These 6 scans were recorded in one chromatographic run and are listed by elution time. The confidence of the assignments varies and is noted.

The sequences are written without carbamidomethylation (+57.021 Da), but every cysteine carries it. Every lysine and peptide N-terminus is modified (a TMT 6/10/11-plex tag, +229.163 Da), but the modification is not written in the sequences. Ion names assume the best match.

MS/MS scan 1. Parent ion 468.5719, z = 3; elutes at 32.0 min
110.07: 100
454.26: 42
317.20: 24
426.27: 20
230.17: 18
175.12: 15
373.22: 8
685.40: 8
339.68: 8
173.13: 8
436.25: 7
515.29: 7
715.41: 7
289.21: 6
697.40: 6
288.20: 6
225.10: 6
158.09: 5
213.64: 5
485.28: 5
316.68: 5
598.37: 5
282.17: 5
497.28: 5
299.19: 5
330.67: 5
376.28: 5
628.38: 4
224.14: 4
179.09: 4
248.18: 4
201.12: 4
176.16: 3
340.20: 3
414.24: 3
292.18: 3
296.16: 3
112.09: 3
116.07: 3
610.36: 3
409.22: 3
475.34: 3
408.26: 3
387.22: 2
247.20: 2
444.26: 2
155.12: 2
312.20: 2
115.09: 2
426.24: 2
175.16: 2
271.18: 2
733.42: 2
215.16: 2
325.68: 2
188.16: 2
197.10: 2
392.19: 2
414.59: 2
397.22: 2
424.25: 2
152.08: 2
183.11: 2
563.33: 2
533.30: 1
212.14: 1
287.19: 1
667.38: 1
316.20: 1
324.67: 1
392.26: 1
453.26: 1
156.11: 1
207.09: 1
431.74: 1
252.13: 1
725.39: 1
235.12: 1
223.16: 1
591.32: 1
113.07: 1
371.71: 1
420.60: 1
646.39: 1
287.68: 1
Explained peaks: {"y1": 175.12, "y2": 288.20, "y5": 533.30, "y6": 646.39, "b1": 317.20, "b2": 454.26, "b3": 591.32, "b3^2": 296.16, "y1-NH3": 158.09, "y2-NH3": 271.18, "y4-H2O": 444.26, "y5-H2O": 515.29, "y6-H2O": 628.38, "y7-H3PO4": 715.41, "b2-H2O": 436.25, "b4-H3PO4^2": 330.67, "b5-H3PO4^2": 387.22, "a1": 289.21, "a2": 426.27, "a3": 563.33, "internal-SL-CO": 173.13, "internal-SL-H2O": 183.11, "internal-SL": 201.12, "immonium H": 110.07, "immonium R-NH3": 112.09, "whole tag": 230.17}
Suggested sequence: SHHS[+79.9663]LASSLR [very low]; alternatively SHHSLASS[+79.9663]LR [very low]; alternatively SHHSLAS[+79.9663]SLR [very low]
The site of the modification is ambiguous.

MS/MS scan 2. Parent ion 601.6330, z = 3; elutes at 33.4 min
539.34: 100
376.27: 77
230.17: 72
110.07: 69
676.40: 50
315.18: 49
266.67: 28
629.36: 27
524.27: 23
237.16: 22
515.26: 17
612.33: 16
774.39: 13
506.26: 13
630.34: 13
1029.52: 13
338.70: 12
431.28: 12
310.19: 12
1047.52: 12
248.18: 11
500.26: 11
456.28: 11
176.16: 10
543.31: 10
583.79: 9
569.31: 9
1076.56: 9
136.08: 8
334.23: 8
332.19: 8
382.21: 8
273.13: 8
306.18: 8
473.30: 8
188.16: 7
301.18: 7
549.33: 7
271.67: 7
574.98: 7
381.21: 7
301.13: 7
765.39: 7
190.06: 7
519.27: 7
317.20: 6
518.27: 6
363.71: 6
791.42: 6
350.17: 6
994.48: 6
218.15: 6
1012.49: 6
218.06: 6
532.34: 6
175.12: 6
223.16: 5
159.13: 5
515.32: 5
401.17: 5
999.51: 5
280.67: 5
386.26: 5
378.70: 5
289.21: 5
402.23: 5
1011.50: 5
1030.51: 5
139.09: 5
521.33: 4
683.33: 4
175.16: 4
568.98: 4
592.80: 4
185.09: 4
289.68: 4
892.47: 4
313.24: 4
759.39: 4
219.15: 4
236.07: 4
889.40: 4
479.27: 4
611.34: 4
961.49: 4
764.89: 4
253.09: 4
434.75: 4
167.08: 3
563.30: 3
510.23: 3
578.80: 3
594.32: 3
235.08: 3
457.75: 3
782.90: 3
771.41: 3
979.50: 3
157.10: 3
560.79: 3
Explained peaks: {"y1": 376.27, "y2": 539.34, "y3": 676.40, "y3^2": 338.70, "y4": 791.42, "y5": 892.47, "y6": 979.50, "y7": 1076.56, "b1": 317.20, "b2": 473.30, "b2^2": 237.16, "b3^2": 280.67, "y2-H2O": 521.33, "y4-NH3": 774.39, "y6-H2O": 961.49, "b2-NH3": 456.28, "b3-NH3": 543.31, "b3-H2O^2": 271.67, "b4-H3PO4": 629.36, "b4-H3PO4^2": 315.18, "b5-H3PO4^2": 363.71, "b7-H3PO4^2": 457.75, "b8-H3PO4": 1029.52, "b8-H3PO4^2": 515.26, "b9-H3PO4^2": 583.79, "a1": 289.21, "a3": 532.34, "precursor-H3PO4^3": 568.98, "internal-PS-CO": 157.10, "internal-PS-H2O": 167.08, "internal-PS": 185.09, "internal-DH": 253.09, "internal-HY-CO": 273.13, "internal-HY": 301.13, "internal-PSTD": 401.17, "immonium H": 110.07, "immonium Y": 136.08, "whole tag": 230.17, "precursor-H3PO4^3 iso1": 569.31}
Suggested sequence: SRSS[+79.9663]PSTDHYK [high]
Molecular formula: C68[13C]8H122N19[15N]2O27P
Error: +0.3 ppm

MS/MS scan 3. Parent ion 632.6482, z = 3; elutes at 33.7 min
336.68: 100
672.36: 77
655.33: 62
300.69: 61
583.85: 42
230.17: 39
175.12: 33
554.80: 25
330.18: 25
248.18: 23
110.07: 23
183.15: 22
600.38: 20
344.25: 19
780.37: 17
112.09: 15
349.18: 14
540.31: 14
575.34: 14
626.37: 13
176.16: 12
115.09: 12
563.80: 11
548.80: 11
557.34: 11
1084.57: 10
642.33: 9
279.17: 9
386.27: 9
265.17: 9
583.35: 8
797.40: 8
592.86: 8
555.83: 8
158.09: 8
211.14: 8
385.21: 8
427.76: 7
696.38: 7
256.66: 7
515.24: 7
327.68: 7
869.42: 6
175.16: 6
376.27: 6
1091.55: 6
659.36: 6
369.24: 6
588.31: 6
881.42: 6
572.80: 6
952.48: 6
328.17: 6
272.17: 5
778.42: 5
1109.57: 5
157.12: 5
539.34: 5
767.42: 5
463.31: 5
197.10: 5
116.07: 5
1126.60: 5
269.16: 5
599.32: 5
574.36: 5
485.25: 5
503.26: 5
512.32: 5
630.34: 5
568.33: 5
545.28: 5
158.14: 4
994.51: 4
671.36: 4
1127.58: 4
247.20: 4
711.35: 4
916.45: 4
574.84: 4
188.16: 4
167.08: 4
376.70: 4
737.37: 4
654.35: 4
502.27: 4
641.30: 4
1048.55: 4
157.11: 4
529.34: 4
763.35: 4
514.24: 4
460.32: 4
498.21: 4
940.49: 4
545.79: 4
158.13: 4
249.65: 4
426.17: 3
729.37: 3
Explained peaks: {"y1": 175.12, "y3": 349.18, "y6": 659.36, "y6^2": 330.18, "b1": 386.27, "b3": 557.34, "b3^2": 279.17, "b4": 672.36, "b4^2": 336.68, "b5^2": 385.21, "y1-H2O": 157.11, "y1-NH3": 158.09, "y5-NH3": 545.28, "y6-NH3": 642.33, "y9-H3PO4": 916.45, "y11-H3PO4": 1126.60, "y11-H3PO4^2": 563.80, "b3-NH3": 540.31, "b4-H2O": 654.35, "b4-NH3": 655.33, "b4-H2O^2": 327.68, "b4-NH3^2": 328.17, "b5-NH3^2": 376.70, "a3": 529.34, "internal-PGRSS": 485.25, "immonium R-NH3": 112.09, "whole tag": 230.17}
Suggested sequence: RGNDPLTSS[+79.9663]PGRSSR [low]; alternatively RGNDPLTS[+79.9663]SPGRSSR [very low]; alternatively RGNDPLT[+79.9663]SSPGRSSR [very low]
The site of the modification is ambiguous.

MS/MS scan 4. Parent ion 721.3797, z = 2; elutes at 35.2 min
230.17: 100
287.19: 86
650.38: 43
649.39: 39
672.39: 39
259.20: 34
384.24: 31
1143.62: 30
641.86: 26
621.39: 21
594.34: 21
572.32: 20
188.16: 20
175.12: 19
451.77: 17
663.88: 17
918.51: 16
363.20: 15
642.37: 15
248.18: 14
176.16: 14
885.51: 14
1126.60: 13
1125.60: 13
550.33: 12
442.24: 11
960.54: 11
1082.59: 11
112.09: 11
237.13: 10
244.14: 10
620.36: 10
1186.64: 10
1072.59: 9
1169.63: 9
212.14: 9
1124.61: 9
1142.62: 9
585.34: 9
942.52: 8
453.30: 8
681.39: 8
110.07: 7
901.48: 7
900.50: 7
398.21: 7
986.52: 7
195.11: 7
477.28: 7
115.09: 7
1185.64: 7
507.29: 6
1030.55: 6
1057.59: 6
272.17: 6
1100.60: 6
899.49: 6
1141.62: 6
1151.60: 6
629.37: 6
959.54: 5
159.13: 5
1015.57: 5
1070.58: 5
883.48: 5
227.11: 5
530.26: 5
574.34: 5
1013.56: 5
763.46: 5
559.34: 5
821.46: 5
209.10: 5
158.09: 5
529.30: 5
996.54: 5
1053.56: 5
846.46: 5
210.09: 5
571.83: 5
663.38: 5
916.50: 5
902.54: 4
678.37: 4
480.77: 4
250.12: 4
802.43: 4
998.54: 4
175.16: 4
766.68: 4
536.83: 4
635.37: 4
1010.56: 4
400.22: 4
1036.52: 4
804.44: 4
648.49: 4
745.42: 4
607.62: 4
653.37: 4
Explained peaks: {"y1": 175.12, "b1": 287.19, "b2": 384.24, "b5": 649.39, "b7": 902.54, "b7^2": 451.77, "y1-NH3": 158.09, "y2-H3PO4": 244.14, "y4-H3PO4": 442.24, "y9-H3PO4": 960.54, "y9-H3PO4^2": 480.77, "y10-H3PO4": 1057.59, "y10-H3PO4^2": 529.30, "b7-NH3": 885.51, "b10-H3PO4^2": 585.34, "a1": 259.20, "a3": 453.30, "a5": 621.39, "precursor-H3PO4^2": 672.39, "internal-PPPA": 363.20, "immonium R-NH3": 112.09, "whole tag": 230.17}
Suggested sequence: GPPPAPRPTS[+79.9663]R [high]
Molecular formula: C57[13C]4H102N18[15N]O19P
Error: +0.5 ppm

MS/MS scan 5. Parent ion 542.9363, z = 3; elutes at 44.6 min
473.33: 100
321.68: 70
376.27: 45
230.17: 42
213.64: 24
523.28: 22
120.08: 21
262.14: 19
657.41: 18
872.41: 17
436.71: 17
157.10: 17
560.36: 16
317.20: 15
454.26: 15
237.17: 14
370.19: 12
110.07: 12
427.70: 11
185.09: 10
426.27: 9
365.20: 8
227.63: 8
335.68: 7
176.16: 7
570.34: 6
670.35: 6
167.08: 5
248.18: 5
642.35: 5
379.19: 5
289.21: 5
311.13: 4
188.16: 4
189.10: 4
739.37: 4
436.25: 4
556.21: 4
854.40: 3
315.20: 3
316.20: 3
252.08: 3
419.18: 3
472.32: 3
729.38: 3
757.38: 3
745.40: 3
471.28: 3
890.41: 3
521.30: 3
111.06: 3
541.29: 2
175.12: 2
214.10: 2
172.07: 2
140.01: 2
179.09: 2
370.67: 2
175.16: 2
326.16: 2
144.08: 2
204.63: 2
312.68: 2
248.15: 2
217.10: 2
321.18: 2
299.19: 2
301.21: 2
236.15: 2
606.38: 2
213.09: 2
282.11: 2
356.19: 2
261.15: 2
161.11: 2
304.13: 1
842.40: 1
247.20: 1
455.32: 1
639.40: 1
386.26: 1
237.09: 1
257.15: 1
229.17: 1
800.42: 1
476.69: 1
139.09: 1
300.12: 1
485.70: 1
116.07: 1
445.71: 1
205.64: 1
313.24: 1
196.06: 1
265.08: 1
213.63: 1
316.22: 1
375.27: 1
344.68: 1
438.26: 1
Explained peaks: {"y1": 376.27, "y2": 473.33, "y2^2": 237.17, "y3": 560.36, "y4": 657.41, "b1": 317.20, "b2": 454.26, "b2^2": 227.63, "b3^2": 311.13, "b6^2": 485.70, "y2-H2O": 455.32, "y4-H2O": 639.40, "b2-H2O": 436.25, "b3-H3PO4": 523.28, "b3-H3PO4^2": 262.14, "b4-H3PO4": 670.35, "b4-H3PO4^2": 335.68, "b5-H3PO4": 757.38, "b5-H3PO4^2": 379.19, "b5-H2O^2": 419.18, "b6-H3PO4": 872.41, "b6-H3PO4^2": 436.71, "b6-H2O^2": 476.69, "a1": 289.21, "a2": 426.27, "internal-PS-CO": 157.10, "internal-PS-H2O": 167.08, "internal-PS": 185.09, "internal-DP": 213.09, "internal-SDP-H2O": 282.11, "internal-SDP": 300.12, "immonium H": 110.07, "immonium F": 120.08, "whole tag": 230.17}
Suggested sequence: SHS[+79.9663]FSDPSPK [high]; alternatively SHSFS[+79.9663]DPSPK [very low]
The site of the modification is ambiguous.
Molecular formula: C63[13C]8H110N15[15N]2O24P
Error: +0.9 ppm

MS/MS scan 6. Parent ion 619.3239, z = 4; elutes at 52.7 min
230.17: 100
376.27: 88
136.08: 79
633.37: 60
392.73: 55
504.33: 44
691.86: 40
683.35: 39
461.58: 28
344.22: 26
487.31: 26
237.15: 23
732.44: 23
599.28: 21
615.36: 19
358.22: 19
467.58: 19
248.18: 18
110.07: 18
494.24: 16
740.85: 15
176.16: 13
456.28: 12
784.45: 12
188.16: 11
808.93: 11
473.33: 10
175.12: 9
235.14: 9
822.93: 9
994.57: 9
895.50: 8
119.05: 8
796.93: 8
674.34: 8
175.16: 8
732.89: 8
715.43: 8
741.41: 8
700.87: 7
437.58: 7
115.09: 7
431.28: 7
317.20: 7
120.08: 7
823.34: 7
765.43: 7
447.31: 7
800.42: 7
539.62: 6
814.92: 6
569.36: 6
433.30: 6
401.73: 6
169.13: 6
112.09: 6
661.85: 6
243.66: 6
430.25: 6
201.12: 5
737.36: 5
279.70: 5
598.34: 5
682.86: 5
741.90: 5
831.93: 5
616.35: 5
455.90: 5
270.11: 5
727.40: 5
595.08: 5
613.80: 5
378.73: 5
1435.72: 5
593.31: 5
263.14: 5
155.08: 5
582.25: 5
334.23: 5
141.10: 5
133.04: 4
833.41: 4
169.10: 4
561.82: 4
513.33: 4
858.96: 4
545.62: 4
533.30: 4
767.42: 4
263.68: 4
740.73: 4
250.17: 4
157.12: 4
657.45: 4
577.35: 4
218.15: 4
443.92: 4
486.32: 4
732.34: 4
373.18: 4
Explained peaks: {"y1": 376.27, "y2": 504.33, "y3": 633.37, "y4": 732.44, "y5": 895.50, "y6": 994.57, "y11^2": 796.93, "b1": 317.20, "b2^2": 237.15, "b4": 715.43, "b4^2": 358.22, "b10^2": 740.85, "b10^3": 494.24, "y2-H2O": 486.32, "y2-NH3": 487.31, "y3-H2O": 615.36, "y3-NH3": 616.35, "b2-NH3": 456.28, "b3-NH3": 569.36, "b5-H3PO4": 784.45, "b5-H3PO4^2": 392.73, "b10-H3PO4^2": 691.86, "b10-NH3^2": 732.34, "b12-H3PO4^2": 822.93, "internal-VY-CO": 235.14, "internal-VY": 263.14, "internal-RTD": 373.18, "internal-PERTD": 599.28, "immonium R-NH3": 112.09, "immonium Y": 136.08, "whole tag": 230.17}
Suggested sequence: SRIES[+79.9663]PERTDVYVEQK [very high]
Molecular formula: C98[13C]8H175N26[15N]2O37P
Error: +1.8 ppm

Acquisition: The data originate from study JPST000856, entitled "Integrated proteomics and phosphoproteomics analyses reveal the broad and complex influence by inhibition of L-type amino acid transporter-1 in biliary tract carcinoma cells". Origin (species): Homo sapiens. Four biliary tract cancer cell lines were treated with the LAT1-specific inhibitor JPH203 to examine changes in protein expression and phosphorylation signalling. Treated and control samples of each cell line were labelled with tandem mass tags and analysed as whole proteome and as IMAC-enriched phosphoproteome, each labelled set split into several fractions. Sample details: strain: KKU-100; material: biliary tract cancer cells; extract: IMAC phosphopeptide enrichment. Digest: trypsin. The spectra were recorded on Q Exactive.